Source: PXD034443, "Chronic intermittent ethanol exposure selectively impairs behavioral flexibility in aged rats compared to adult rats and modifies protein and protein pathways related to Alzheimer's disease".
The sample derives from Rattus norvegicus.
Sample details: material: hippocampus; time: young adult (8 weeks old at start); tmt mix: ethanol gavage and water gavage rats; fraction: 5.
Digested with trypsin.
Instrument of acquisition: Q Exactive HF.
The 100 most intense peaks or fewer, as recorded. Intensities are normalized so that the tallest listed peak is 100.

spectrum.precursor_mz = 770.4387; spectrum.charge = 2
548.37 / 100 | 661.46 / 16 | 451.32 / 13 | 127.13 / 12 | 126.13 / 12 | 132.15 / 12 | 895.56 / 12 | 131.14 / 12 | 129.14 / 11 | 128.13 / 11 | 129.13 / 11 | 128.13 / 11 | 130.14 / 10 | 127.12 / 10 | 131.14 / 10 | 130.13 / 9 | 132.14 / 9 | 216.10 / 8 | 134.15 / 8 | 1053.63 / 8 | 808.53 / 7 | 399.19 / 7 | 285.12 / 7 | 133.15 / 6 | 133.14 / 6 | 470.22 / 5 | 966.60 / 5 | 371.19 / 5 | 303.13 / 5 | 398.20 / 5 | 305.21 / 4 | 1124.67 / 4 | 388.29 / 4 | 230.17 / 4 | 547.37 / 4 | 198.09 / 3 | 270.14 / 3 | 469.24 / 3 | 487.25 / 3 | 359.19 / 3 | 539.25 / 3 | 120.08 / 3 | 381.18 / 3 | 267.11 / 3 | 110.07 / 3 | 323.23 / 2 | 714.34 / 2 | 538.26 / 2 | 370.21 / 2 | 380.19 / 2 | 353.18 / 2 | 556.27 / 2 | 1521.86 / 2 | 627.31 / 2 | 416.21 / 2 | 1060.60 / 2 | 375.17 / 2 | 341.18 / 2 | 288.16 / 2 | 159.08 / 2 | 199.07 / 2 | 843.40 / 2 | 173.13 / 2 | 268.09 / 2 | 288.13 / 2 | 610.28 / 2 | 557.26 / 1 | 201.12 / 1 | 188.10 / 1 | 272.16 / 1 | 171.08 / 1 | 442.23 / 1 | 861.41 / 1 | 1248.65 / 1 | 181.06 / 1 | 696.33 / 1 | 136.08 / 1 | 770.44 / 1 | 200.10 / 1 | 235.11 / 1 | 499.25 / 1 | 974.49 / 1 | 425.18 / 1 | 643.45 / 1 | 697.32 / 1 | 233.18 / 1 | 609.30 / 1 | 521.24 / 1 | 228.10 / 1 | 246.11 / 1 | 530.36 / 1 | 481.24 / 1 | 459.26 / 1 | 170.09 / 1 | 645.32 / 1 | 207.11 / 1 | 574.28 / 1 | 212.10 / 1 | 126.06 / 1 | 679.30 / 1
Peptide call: QSSLASASFLPK(tmtpro) (confidence 99%)
Modifications: a TMTpro tag on K12
Formula: C63[13C]7H115N15[15N]2O21
Monoisotopic mass: 1538.8629 Da
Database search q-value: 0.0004
Neutral mass: 1538.863 Da
Residues whose order the peaks leave open: Q1-S2
Interpreted peaks: [(548.37, "y2+"), (661.46, "y3+"), (451.32, "y1+"), (127.13, "reporter ion"), (126.13, "reporter ion"), (132.15, "reporter ion"), (895.56, "y5+"), (131.14, "reporter ion"), (129.14, "reporter ion"), (128.13, "reporter ion"), (129.13, "reporter ion"), (128.13, "reporter ion"), (130.14, "reporter ion"), (127.12, "reporter ion"), (131.14, "reporter ion"), (130.13, "reporter ion"), (132.14, "reporter ion"), (216.10, "b2+"), (134.15, "reporter ion"), (1053.63, "y7+"), (808.53, "y4+"), (399.19, "b4-NH3+"), (285.12, "b3-H2O+"), (133.15, "reporter ion"), (133.14, "reporter ion"), (470.22, "b5-NH3+"), (966.60, "y6+"), (303.13, "b3+"), (398.20, "b4-H2O+"), (305.21, "intact tag"), (1124.67, "y8+"), (198.09, "b2-H2O+"), (270.14, "SSL-H2O internal"), (469.24, "b5-H2O+"), (487.25, "b5+"), (359.19, "SSLA internal"), (120.08, "imm(F)"), (714.34, "b8-H2O+"), (556.27, "b6-H2O+"), (627.31, "b7-H2O+"), (416.21, "b4+"), (288.16, "SSL internal"), (159.08, "AS internal"), (199.07, "b2-NH3+"), (173.13, "SL-CO internal"), (557.26, "b6-NH3+"), (201.12, "SL internal"), (188.10, "a2+"), (272.16, "SLA internal"), (861.41, "b9-H2O+"), (770.44, "precursor++"), (235.11, "SF internal"), (974.49, "b10-H2O+"), (643.45, "y3-H2O+"), (228.10, "SAS-H2O internal"), (246.11, "SAS internal"), (530.36, "y2-H2O+"), (459.26, "a5+"), (645.32, "b7+"), (207.11, "SF-CO internal"), (574.28, "b6+")]